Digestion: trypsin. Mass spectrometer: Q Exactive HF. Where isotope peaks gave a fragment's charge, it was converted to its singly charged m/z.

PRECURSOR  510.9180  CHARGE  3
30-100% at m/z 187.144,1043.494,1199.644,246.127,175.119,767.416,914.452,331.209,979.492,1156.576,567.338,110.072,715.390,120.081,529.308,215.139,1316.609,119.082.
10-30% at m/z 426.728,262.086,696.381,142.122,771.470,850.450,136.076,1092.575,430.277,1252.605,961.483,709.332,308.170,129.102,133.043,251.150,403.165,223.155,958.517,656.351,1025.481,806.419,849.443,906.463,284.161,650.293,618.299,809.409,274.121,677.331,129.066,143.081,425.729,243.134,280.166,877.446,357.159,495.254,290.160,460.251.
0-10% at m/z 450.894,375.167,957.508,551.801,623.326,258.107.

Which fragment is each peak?
175.119 y1 | 331.209 y3 | 430.277 y4 | 567.338 y5 | 696.381 y6 | 767.416 y7 | 914.452 y8 | 1043.494 y9 | 1156.576 y10 | 1316.609 y11 | 709.332 y12^2+ | 215.139 b2 | 375.167 b3 | 850.450 y8-CH4SO | 979.492 y9-CH4SO | 1025.481 y9-H2O | 1092.575 y10-CH4SO | 1252.605 y11-CH4SO | 650.293 y11-NH3^2+ | 677.331 y12-CH4SO^2+ | 357.159 b3-H2O | 187.144 a2 | 243.134 internal LE | 246.127 internal C(+57.02)L-CO | 262.086 internal TC(+57.02) | 274.121 internal C(+57.02)L | 403.165 internal C(+57.02)LE | 110.072 Imm-H | 133.043 Imm-C(cam)

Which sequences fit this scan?
ITC(+57.02)LEM(+15.99)AEHVGVR - 0.99

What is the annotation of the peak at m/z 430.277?
For m/z 430.277, the assignment is y4: the last 4 residues (VGVR), charge 1+.